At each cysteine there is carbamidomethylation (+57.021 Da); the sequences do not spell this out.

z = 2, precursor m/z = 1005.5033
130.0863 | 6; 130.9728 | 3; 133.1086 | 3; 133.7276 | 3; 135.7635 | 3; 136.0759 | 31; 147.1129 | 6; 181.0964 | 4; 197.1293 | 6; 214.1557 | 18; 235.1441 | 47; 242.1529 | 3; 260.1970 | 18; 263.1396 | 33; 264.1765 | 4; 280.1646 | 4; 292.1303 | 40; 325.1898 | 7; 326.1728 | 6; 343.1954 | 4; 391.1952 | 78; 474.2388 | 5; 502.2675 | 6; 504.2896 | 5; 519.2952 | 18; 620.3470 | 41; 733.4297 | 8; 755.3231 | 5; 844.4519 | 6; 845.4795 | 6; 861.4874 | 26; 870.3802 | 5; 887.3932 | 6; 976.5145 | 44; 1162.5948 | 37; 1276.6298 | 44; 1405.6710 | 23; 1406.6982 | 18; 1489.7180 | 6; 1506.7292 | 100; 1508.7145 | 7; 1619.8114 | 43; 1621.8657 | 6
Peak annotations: 147.11 is y_1 +K, 260.20 is y_2 +L, 519.30 is y_4 +QM, 620.35 is y_5 +T, 733.43 is y_6 +L, 861.49 is y_7 +Q, 976.51 is y_8 +D, 1162.59 is y_9 +W, 1276.63 is y_10 +N, 1405.67 is y_11 +E, 1506.73 is y_12 +T, 1619.81 is y_13 +I, 263.14 is b_2 +VY, 391.20 is b_3 +Q, 130.09 is y_1-NH3, 502.27 is y_4-NH3, 235.14 is a_2, 292.13 is int. YQ, 325.19 is int. QIT-H2O, 343.20 is int. QIT, 474.24 is int. LTQM, 136.08 is immonium Y
Best hit: VYQITENWDQLTQMLK - 0.99
Chemical formula: C90H140N22O28S | Calculated mass: 2008.9928 Da | Precursor mass error: -0.4 ppm | Matched intensity: 84% | Bond coverage: 13 of 15 | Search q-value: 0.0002 | Source protein: Spectrin beta chain (LOC113495669, A0A7E5VQ84) | Position in protein: 1034-1049 | Taxon: Trichoplusia ni | Neutral mass: 2008.992 Da | Order not fixed by the main ion series: V1-Y2, Q13-M14

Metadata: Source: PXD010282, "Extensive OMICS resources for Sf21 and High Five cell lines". The study's record names Spodoptera frugiperda and Trichoplusia ni. Conditions of this sample: strain: High Five; material: cells; extract: tryptic peptides, high pH reversed-phase prefractionated; method: MaxQuant Andromeda peak list, HCD FTMS. Digest: trypsin. Processing: isotope clusters collapsed and converted to charge 1; other peaks left as measured.